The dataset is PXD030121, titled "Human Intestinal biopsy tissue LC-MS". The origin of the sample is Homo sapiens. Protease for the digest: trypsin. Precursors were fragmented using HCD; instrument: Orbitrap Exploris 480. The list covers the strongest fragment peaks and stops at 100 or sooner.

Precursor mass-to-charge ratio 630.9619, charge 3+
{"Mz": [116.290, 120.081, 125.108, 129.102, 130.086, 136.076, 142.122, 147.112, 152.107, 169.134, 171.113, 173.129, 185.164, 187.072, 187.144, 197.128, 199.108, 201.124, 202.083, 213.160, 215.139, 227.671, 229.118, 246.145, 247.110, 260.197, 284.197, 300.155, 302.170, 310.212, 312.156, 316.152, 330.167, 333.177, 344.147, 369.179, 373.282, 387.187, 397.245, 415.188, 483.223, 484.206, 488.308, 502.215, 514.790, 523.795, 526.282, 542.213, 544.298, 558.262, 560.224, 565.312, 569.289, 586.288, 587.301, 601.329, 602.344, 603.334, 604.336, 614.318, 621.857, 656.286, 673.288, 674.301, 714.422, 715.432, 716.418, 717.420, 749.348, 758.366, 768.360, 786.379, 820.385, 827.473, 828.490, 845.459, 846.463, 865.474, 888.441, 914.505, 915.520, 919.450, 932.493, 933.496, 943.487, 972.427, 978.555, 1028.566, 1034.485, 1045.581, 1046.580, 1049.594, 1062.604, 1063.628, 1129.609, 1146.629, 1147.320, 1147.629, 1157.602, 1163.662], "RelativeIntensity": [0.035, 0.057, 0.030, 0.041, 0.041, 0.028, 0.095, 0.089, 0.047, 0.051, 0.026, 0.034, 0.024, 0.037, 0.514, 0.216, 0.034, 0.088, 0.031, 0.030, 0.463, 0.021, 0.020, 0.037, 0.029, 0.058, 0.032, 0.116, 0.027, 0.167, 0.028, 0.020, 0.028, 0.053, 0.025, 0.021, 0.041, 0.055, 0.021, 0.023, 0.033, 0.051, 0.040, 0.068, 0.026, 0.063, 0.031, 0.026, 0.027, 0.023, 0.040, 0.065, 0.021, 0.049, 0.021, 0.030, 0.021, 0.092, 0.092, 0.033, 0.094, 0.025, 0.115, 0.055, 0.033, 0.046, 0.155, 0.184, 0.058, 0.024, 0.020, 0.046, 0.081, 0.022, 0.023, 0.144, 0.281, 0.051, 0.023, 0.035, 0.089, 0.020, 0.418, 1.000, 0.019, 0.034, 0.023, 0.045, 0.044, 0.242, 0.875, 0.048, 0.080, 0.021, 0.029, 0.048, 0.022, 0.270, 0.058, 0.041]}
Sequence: TQNDVDIADVAYYFEK - fairly confident
Monoisotopic mass: 1889.8683 Da
Precursor error: -2.4 ppm
Share of listed intensity explained: 8%
Backbone bonds with an ion: 8 of 15
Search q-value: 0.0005
Protein match: Epithelial cell adhesion molecule (EPCAM, P16422)
Protein positions: 203-218
Taxon: Homo sapiens
Order taken from the database: T1-V5, I7-A8, Y13-E15
Assigned peaks: imm F (120.081), y(1)-H2O (129.102), y(1)-NH3 (130.086), imm Y (136.076), y(1) (147.112), b(5) (558.262), y(4) (586.288), b(6) (673.288), y(5) (749.348), b(7)-H2O (768.360), y(6) (820.385), y(7) (919.450), b(9) (972.427), y(8) (1034.485)
Probably co-isolated: LTLSELDDIIK/2 at m/z 630.36, with b(2) (215.139), y(2) (260.197), y(3) (373.282), y(4) (488.308), b(5) (544.298), y(5) (603.334), y(6) (716.418), y(7) (845.459), y(8) (932.493), y(9) (1045.581), y(10) (1146.629)